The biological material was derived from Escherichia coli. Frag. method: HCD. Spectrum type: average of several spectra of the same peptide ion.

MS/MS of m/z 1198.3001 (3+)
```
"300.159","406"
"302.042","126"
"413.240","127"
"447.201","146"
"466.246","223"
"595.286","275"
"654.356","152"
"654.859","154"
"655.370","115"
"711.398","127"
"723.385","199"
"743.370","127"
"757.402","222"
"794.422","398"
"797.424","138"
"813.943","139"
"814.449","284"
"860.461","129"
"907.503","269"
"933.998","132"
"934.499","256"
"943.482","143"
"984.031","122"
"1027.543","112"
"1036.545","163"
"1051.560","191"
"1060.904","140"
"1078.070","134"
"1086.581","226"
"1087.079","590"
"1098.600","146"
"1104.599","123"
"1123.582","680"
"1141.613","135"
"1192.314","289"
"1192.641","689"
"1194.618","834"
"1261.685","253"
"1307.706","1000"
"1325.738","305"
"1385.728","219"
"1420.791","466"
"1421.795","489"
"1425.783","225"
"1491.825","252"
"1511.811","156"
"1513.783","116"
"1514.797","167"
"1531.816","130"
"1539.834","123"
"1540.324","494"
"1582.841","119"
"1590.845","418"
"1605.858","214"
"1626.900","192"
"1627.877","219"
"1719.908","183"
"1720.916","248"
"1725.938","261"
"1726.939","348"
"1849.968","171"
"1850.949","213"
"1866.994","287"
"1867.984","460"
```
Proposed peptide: VAELTGGDSLKSNIQLVFN(deam)NAILASEIAKEYQR [favoured]; or VAELTGGDSLKSNIQLVFNN(deam)AILASEIAKEYQR [outside chance]
Too few site-determining ions to place the modification firmly.
Protein match: Pseudouridine-5'-phosphate glycosidase (psuG, P33025) | Taxon: Escherichia coli
Peak labels, taking the likeliest candidate:
466.25 y3
595.29 y4
723.39 y5
794.42 y6
907.50 y7
1036.55 y8
1123.58 y9
1194.62 y10
1307.71 y11
654.36 y11^2+
1420.79 y12
1491.83 y13
1605.86 y14
1720.92 y15
1867.98 y16
934.50 y16^2+
984.03 y17^2+
1104.60 y19^2+
1261.69 y22^2+
1325.74 y23^2+
1425.78 y25^2+
1511.81 y27^2+
1540.32 y28^2+
1590.85 y29^2+
1098.60 y30^3+
300.16 b3
413.24 b4
743.37 b8
943.48 b10
1385.73 b14
1513.78 b15
757.40 b15^2+
1626.90 b16
813.94 b16^2+
1725.94 b17
1051.56 b20^2+
1087.08 b21^2+
1849.97 y16-18
1850.95 y16-17
1531.82 y28-17^2+
1141.61 b12-17
1078.07 b21-18^2+
1192.31 precursor-18^3+
1192.64 precursor-17^3+
654.86 y11^2+ M+1
655.37 y11^2+ M+2
1421.80 y12 M+1
1514.80 b15 M+1
1627.88 b16 M+1
1726.94 b17 M+1